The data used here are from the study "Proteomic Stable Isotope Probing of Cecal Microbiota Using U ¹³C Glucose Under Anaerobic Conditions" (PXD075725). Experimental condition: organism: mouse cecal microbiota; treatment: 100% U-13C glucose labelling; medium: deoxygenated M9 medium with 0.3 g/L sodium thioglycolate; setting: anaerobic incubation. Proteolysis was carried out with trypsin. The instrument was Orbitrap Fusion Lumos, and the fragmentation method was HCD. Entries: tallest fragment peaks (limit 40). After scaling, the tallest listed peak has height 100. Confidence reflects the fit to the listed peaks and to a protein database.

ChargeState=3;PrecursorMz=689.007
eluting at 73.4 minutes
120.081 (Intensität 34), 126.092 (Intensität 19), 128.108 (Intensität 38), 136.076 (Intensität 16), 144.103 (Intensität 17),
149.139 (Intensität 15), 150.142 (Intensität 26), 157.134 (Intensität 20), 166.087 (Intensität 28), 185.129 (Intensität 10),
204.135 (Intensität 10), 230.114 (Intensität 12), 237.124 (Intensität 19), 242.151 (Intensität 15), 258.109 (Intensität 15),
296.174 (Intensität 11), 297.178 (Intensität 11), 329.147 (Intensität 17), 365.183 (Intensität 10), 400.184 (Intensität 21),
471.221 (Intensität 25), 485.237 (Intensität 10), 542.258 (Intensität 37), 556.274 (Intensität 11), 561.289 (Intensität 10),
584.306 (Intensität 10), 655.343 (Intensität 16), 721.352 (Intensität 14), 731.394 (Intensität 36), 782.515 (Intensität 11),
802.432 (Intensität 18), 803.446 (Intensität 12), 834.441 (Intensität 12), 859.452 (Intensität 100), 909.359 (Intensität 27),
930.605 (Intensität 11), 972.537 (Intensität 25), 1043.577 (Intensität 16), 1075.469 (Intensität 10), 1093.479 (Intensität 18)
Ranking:
#1 TQSAFSDDGLAIGAGLEDLGK, fairly high
PTMs: none; Formula: C88H141N23O34; Monoisotopic mass: 2064.0011 Da; Explained intensity: 42%; Backbone bonds with an ion: 9 of 20; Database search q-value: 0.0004; Observed mass: 2063.999 Da; Order not shown by the fragments: T1-Q2, S3-G9, G15-L16, E17-L19, G20-K21
Labelled peaks: {"F immonium": 120.081, "y2": 204.135, "b2": 230.114, "int GLA": 242.151, "y5": 561.289, "y7": 731.394, "y8": 802.432, "y9": 859.452, "b9": 909.359, "y10": 972.537, "y11": 1043.577, "b11-H2O": 1075.469, "b11": 1093.479}